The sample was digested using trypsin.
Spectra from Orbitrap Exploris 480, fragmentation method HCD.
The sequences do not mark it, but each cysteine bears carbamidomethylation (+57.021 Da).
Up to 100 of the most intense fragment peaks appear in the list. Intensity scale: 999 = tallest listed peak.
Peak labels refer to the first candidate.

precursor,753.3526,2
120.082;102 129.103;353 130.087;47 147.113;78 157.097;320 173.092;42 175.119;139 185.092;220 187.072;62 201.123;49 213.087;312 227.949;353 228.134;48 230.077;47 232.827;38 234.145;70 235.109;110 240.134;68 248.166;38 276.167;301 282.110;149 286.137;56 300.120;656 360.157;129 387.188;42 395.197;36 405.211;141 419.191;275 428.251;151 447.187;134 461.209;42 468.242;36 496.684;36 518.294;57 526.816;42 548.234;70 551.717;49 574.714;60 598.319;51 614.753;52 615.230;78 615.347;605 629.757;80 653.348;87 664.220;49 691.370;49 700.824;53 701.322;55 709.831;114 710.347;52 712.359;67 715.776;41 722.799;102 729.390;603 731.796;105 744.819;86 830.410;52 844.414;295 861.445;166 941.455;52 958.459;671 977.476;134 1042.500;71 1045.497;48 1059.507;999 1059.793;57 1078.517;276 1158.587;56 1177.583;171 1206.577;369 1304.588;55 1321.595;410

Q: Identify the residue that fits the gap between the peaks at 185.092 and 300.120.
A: The peaks are 115.028 apart, matching aspartate (D) with residue mass 115.027.

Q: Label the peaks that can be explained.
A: 175.119 is y1 +R | 276.167 is y2 +T | 405.211 is y3 +E | 518.294 is y4 +L | 615.347 is y5 +P | 729.390 is y6 +N | 844.414 is y7 +D | 958.459 is y8 +N | 1059.507 is y9 +T | 1206.577 is y10 +F | 1321.595 is y11 +D | 709.831 is y12^2 +P | 185.092 is b2 +SP | 300.120 is b3 +D | 447.187 is b4 +F | 548.234 is b5 +T | 598.319 is y5-NH3 | 712.359 is y6-NH3 | 1304.588 is y11-NH3 | 700.824 is y12-H2O^2 | 701.322 is y12-NH3^2 | 282.110 is b3-H2O | 157.097 is a2 | 419.191 is a4 | 213.087 is PD internal | 230.077 is ND internal | 360.157 is PDF internal | 120.082 is F immonium

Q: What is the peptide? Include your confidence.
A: SPDFTNDNPLETR (90%)